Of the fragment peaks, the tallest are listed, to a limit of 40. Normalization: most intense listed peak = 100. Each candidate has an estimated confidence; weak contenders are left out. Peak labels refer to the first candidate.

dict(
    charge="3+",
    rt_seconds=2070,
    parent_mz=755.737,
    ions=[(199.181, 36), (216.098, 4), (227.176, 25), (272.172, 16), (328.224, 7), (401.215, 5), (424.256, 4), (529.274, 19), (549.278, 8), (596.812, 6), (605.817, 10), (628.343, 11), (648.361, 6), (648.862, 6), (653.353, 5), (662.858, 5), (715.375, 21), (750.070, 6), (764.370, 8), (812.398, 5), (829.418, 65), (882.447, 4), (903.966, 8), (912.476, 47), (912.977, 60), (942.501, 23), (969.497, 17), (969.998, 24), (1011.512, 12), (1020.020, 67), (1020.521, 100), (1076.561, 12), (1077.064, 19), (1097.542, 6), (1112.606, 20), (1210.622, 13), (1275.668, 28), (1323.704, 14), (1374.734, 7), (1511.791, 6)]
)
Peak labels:
y2 +PR	272.17
y3 +E	401.22
y4 +Q	529.27
y5 +V	628.34
y6 +S	715.38
y7 +N	829.42
y8 +I	942.50
y10 +GL	1112.61
y11 +Y	1275.67
y12 +V	1374.73
y13 +H	1511.79
y16(2+) +PSQ	912.48
y17(2+) +N	969.50
y18(2+) +T	1020.02
y19(2+) +L	1076.56
b2 +IL	227.18
b3 +T	328.22
b11	1210.62
b11(2+)	605.82
b12 +L	1323.70
y7-NH3	812.40
y16-NH3(2+)	903.97
y18-NH3(2+)	1011.51
b4-H2O	424.26
b11-H2O(2+)	596.81
b12-H2O(2+)	653.35
a2	199.18
precursor-NH3(3+)	750.07
int. TN	216.10
int. PSQHV	549.28
y16(2+) iso1	912.98
y17(2+) iso1	970.00
y18(2+) iso1	1020.52
y19(2+) iso1	1077.06
Rank 1: ILTNPSQHVYGLINSVQEPR 99%
PTMs: none | Formula: C100H161N29O31 | Bond coverage: 16 of 19 | Protein: Multiple sugar-binding protein (msmE, A0A0D8FU92) | Position in protein: 151-170 | Organism: Ferrimicrobium acidiphilum | Observed mass: 2264.189 Da | Stretches of unproven order: P5-Q7, P19-R20

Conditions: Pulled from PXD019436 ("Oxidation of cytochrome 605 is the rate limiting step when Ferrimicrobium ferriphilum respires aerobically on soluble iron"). The sample was obtained from Ferrimicrobium acidiphilum DSM 19497. The sample: strain: DSM 19497; material: cells. Digested with trypsin. Recorded with HCD fragmentation (instrument: Orbitrap Fusion).